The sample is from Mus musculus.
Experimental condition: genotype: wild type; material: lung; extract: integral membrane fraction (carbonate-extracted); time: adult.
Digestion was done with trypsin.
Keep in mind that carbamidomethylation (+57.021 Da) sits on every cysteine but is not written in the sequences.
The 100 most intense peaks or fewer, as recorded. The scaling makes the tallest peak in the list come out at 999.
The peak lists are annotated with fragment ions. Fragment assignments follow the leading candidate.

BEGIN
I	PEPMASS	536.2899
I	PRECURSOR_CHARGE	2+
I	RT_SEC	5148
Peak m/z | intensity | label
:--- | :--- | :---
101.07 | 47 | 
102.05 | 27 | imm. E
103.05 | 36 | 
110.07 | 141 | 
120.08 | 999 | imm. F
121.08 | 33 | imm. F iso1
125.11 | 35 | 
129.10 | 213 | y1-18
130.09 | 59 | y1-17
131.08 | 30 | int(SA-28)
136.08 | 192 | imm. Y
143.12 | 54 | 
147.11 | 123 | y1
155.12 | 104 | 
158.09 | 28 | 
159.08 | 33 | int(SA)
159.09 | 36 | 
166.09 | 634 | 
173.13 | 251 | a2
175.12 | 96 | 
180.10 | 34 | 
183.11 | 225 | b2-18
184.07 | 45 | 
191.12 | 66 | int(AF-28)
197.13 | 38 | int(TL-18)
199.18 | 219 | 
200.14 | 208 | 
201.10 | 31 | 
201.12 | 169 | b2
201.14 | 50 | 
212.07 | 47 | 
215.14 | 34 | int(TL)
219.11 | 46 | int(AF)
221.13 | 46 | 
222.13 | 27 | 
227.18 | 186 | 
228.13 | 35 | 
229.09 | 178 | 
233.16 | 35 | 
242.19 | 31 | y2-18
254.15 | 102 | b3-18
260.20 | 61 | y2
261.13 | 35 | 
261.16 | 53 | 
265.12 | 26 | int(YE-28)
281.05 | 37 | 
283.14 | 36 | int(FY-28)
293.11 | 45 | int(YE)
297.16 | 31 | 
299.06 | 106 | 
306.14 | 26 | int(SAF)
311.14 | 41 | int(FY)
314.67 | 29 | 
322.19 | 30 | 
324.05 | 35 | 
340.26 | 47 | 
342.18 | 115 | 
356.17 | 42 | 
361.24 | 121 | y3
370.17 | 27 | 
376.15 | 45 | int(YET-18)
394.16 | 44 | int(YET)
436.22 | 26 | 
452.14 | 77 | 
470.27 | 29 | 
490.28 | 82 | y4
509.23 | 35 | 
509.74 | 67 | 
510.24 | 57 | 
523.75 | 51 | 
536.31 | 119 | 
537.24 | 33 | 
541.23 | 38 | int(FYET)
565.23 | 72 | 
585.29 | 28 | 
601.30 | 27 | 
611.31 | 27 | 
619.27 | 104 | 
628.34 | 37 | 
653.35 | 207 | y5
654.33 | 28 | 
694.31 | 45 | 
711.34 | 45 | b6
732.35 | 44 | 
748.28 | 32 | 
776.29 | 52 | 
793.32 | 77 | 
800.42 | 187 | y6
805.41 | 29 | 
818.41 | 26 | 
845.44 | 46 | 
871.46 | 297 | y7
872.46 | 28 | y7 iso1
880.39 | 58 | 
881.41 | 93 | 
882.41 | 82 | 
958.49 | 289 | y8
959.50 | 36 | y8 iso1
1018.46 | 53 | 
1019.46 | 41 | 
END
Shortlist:
1. LSAFYETLK (99%)
Modified residues: none
Molecular formula: C51H78N10O15
Precursor mass error: +0.4 ppm
Matched intensity: 49%
Bonds covered: 8 of 8
Protein's organism: Mus musculus